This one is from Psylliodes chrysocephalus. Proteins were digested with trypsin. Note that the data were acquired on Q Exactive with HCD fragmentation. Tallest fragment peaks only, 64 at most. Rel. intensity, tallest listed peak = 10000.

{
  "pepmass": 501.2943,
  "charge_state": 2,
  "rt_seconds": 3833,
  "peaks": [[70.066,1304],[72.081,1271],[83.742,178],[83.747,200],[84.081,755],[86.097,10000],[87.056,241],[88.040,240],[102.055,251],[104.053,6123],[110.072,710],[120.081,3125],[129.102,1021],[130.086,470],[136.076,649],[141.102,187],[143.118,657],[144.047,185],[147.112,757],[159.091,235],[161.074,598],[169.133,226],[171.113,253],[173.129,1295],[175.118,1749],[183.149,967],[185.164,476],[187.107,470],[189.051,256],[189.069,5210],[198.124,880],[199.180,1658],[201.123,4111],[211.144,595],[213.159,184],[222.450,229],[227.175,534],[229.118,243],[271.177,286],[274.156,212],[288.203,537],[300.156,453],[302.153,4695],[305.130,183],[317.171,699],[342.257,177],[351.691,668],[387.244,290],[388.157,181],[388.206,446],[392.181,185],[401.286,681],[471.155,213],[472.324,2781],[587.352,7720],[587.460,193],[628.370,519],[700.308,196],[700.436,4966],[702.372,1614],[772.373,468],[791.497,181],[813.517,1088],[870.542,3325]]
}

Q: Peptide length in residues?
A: Residue count: 9.

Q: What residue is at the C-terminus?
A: Arginine, written R.

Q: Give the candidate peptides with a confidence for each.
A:
1. MGLIDAIIR: 0.99

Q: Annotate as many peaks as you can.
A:
* 86.097 = immonium L/I
* 88.040 = immonium D
* 104.053 = immonium M
* 143.118 = internal GL-CO
* 161.074 = a(2)+
* 171.113 = internal GL
* 175.118 = y(1)+
* 189.069 = b(2)+
* 199.180 = internal LI-CO
* 201.123 = internal ID-CO
* 227.175 = internal LI
* 229.118 = internal ID
* 271.177 = y(2)-NH3+
* 274.156 = a(3)+
* 288.203 = y(2)+
* 300.156 = internal IDA
* 302.153 = b(3)+
* 401.286 = y(3)+
* 472.324 = y(4)+
* 587.352 = y(5)+
* 700.436 = y(6)+
* 813.517 = y(7)+
* 870.542 = y(8)+

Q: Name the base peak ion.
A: Ion: immonium L/I. m/z: 86.097. Corresponds to the immonium ion of leucine or isoleucine.

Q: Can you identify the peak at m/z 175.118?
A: Ion: y(1)+. m/z: 175.118. Corresponds to the last residue (R), charge 1+.

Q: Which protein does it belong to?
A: Glucose-methanol-choline oxidoreductase N-terminal domain-containing protein (PSYICH_LOCUS11051, A0A9P0GI01), residues 27 to 35.